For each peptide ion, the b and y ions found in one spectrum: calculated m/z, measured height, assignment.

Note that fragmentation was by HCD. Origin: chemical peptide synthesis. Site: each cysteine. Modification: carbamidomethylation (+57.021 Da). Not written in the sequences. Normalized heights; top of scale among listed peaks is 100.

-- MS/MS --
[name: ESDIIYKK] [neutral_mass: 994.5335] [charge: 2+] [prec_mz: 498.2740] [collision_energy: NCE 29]
147.113  42.5 [y_1]
217.082  8.6 [b_2]
275.208  39.7 [y_2]
332.109  16.4 [b_3]
332.723  9.9 [y_5 2+]
390.237  9.6 [y_6 2+]
433.753  19.9 [y_7 2+]
438.271  76.0 [y_3]
445.193  7.1 [b_4]
551.355  100.0 [y_4]
558.277  2.5 [b_5]
664.439  27.3 [y_5]
779.466  35.7 [y_6]
849.435  7.8 [b_7]
866.498  17.4 [y_7]

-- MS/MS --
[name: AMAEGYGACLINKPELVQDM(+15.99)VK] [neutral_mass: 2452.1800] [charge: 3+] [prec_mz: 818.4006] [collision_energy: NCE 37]
147.113  15.2 [y_1]
203.085  100.0 [b_2]
246.181  9.8 [y_2]
274.122  43.1 [b_3]
368.189  1.3 [y_6 2+]
393.217  12.7 [y_3]
403.165  5.5 [b_4]
460.186  10.3 [b_5]
508.244  10.9 [y_4]
537.779  2.3 [y_9 2+]
601.826  2.2 [y_10 2+]
636.302  13.0 [y_5]
658.848  1.6 [y_11 2+]
680.271  1.1 [b_7]
715.390  0.8 [y_12 2+]
735.371  7.6 [y_6]
751.308  2.5 [b_8]
848.455  5.5 [y_7]
851.947  1.0 [y_14 2+]
887.466  0.8 [y_15 2+]
915.976  1.9 [y_16 2+]
977.497  2.4 [y_8]
1026.019  1.0 [y_18 2+]
1074.550  25.7 [y_9]
1202.645  3.6 [y_10]
1316.688  6.2 [y_11]
1429.772  3.0 [y_12]

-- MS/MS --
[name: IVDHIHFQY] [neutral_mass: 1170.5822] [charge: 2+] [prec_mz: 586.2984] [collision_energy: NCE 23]
182.081  6.0 [y_1]
213.160  12.3 [b_2]
310.140  10.6 [y_2]
328.187  3.4 [b_3]
358.198  2.0 [b_6 2+]
422.709  2.2 [y_6 2+]
431.732  6.0 [b_7 2+]
457.208  8.1 [y_3]
465.246  6.2 [b_4]
480.222  17.5 [y_7 2+]
495.761  100.0 [b_8 2+]
529.756  13.5 [y_8 2+]
594.267  8.9 [y_4]
707.351  5.6 [y_5]
715.389  22.0 [b_6]
844.410  7.0 [y_6]
862.457  24.6 [b_7]
959.437  39.3 [y_7]
990.516  5.3 [b_8]
1058.505  5.6 [y_8]

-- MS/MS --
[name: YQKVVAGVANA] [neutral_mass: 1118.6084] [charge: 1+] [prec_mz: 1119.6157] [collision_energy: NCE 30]
292.129  64.1 [b_2]
374.203  7.4 [y_4]
420.224  28.1 [b_3]
431.225  11.8 [y_5]
502.262  12.3 [y_6]
519.293  100.0 [b_4]
601.330  17.2 [y_7]
618.361  63.8 [b_5]
689.398  51.6 [b_6]
746.420  32.3 [b_7]
828.494  18.4 [y_9]
845.488  49.2 [b_8]
916.525  25.1 [b_9]
1030.568  11.3 [b_10]

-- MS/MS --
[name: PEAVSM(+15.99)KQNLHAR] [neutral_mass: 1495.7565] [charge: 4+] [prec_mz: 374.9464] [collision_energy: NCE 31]
175.119  26.0 [y_1]
192.111  24.8 [y_3 2+]
227.103  35.2 [b_2]
246.156  68.0 [y_2]
248.653  11.7 [y_4 2+]
298.140  48.8 [b_3]
305.675  5.3 [y_5 2+]
338.515  3.5 [y_8 3+]
367.526  11.8 [y_9 3+]
369.704  11.5 [y_6 2+]
383.215  100.0 [y_3]
397.208  21.8 [b_4]
400.549  3.7 [y_10 3+]
424.228  8.6 [y_11 3+]
433.751  47.0 [y_7 2+]
444.218  4.0 [b_8 2+]
484.240  6.2 [b_5]
496.299  18.6 [y_4]
507.269  10.9 [y_8 2+]
550.785  38.4 [y_9 2+]
600.319  11.3 [y_10 2+]
610.342  35.5 [y_5]
635.838  2.5 [y_11 2+]
738.401  33.4 [y_6]
866.495  11.4 [y_7]

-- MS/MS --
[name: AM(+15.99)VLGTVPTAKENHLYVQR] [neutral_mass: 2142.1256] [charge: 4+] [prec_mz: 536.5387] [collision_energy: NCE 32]
175.119  5.2 [y_1]
219.080  33.8 [b_2]
303.178  3.0 [y_2]
318.148  15.2 [b_3]
402.246  6.9 [y_3]
408.230  1.5 [y_6 2+]
431.232  2.1 [b_4]
453.577  1.3 [y_11 3+]
465.251  2.0 [y_7 2+]
485.928  28.8 [y_12 3+]
518.951  3.2 [y_13 3+]
529.773  1.8 [y_8 2+]
543.305  0.6 [b_11 2+]
565.309  24.3 [y_4]
571.641  4.3 [y_15 3+]
581.303  1.7 [b_16 3+]
589.301  2.8 [b_6]
593.820  7.2 [y_9 2+]
609.336  4.9 [y_16 3+]
629.339  13.8 [y_10 2+]
678.393  11.7 [y_5]
679.862  16.1 [y_11 2+]
688.370  0.6 [b_7]
728.389  100.0 [y_12 2+]
733.377  0.9 [b_14 2+]
777.923  7.0 [y_13 2+]
815.452  3.4 [y_6]
828.447  2.4 [y_14 2+]
856.958  17.6 [y_15 2+]
871.451  1.7 [b_16 2+]
913.500  3.8 [y_16 2+]
929.495  5.1 [y_7]
1058.538  6.9 [y_8]
1186.633  2.4 [y_9]
1257.670  1.3 [y_10]
1358.718  0.9 [y_11]
1455.770  2.2 [y_12]

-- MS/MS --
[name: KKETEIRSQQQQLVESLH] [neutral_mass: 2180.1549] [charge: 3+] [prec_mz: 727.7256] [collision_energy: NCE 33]
129.102  28.4 [b_2 2+]
156.077  100.0 [y_1]
257.197  6.1 [b_2]
269.161  11.8 [y_2]
356.193  9.6 [y_3]
386.240  2.0 [b_3]
485.235  7.8 [y_4]
487.287  0.5 [b_4]
584.304  5.4 [y_5]
616.330  1.2 [b_5]
648.831  0.4 [y_11 2+]
678.865  8.2 [b_11 2+]
697.388  2.7 [y_6]
726.881  2.2 [y_12 2+]
729.414  1.8 [b_6]
742.894  11.7 [b_12 2+]
783.423  2.5 [y_13 2+]
799.436  12.7 [b_13 2+]
825.446  1.2 [y_7]
847.945  1.3 [y_14 2+]
848.971  5.5 [b_14 2+]
898.469  3.9 [y_15 2+]
913.492  3.7 [b_15 2+]
953.505  0.6 [y_8]
957.008  2.8 [b_16 2+]
962.990  7.8 [y_16 2+]
1013.550  2.6 [b_17 2+]
1027.037  5.1 [y_17 2+]
1081.564  0.6 [y_9]
1356.723  1.1 [b_11]

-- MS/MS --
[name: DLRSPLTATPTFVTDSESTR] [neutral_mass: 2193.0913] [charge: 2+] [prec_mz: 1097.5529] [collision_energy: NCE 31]
175.119  20.0 [y_1]
229.118  5.9 [b_2]
363.199  9.2 [y_3]
385.219  13.4 [b_3]
472.251  6.6 [b_4]
579.273  42.3 [y_5]
694.300  3.0 [y_6]
706.339  3.6 [y_13 2+]
795.348  2.8 [y_7]
854.473  2.4 [b_8]
894.416  2.2 [y_8]
955.521  5.2 [b_9]
983.497  4.2 [y_18 2+]
1040.039  100.0 [y_19 2+]
1041.485  2.6 [y_9]
1239.585  10.9 [y_11]
1340.633  3.7 [y_12]
1399.758  2.2 [b_13]
1411.670  3.0 [y_13]
1500.806  4.2 [b_14]
1615.833  18.7 [b_15]
1625.802  1.9 [y_15]
1722.854  6.0 [y_16]

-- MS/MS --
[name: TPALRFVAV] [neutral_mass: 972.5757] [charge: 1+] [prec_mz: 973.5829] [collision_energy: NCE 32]
199.108  18.4 [b_2]
270.145  47.3 [b_3]
383.229  28.2 [b_4]
435.260  3.9 [y_4]
539.330  100.0 [b_5]
591.361  25.2 [y_5]
686.398  26.1 [b_6]
704.445  18.3 [y_6]
775.482  17.2 [y_7]
785.467  28.4 [b_7]
856.504  56.8 [b_8]
872.535  39.6 [y_8]

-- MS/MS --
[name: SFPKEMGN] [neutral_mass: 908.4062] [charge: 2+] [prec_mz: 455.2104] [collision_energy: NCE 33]
133.061  47.0 [y_1]
190.082  31.6 [y_2]
235.108  17.3 [b_2]
321.123  6.3 [y_3]
338.160  29.8 [y_6 2+]
389.184  10.2 [b_7 2+]
578.260  32.9 [y_5]
675.313  100.0 [y_6]

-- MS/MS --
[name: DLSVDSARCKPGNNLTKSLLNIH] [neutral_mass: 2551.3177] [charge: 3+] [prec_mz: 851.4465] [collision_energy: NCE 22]
156.077  100.0 [y_1]
269.161  15.6 [y_2]
383.204  8.8 [y_3]
710.899  23.2 [y_13 2+]
814.396  14.2 [b_15 2+]
824.499  7.0 [y_7]
925.547  11.3 [y_8]
928.968  10.5 [b_17 2+]
1012.047  11.5 [y_18 2+]
1029.026  7.0 [b_19 2+]
1069.560  7.5 [y_19 2+]
1085.568  9.5 [b_20 2+]
1132.542  11.7 [b_10]
1142.589  23.4 [b_21 2+]
1199.131  95.6 [b_22 2+]

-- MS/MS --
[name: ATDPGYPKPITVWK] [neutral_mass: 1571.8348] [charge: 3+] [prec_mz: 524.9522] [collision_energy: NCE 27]
147.113  5.9 [y_1]
173.092  12.7 [b_2]
288.119  2.4 [b_3]
333.192  5.5 [y_2]
372.226  2.1 [y_6 2+]
432.261  1.7 [y_3]
436.274  0.6 [y_7 2+]
484.800  3.7 [y_8 2+]
533.308  1.5 [y_4]
566.332  3.1 [y_9 2+]
594.842  5.7 [y_10 2+]
643.369  100.0 [y_11 2+]
646.392  0.6 [y_5]
700.882  61.2 [y_12 2+]
743.445  6.2 [y_6]
751.406  11.2 [y_13 2+]
968.593  10.1 [y_8]
1131.656  0.6 [y_9]
1188.678  0.5 [y_10]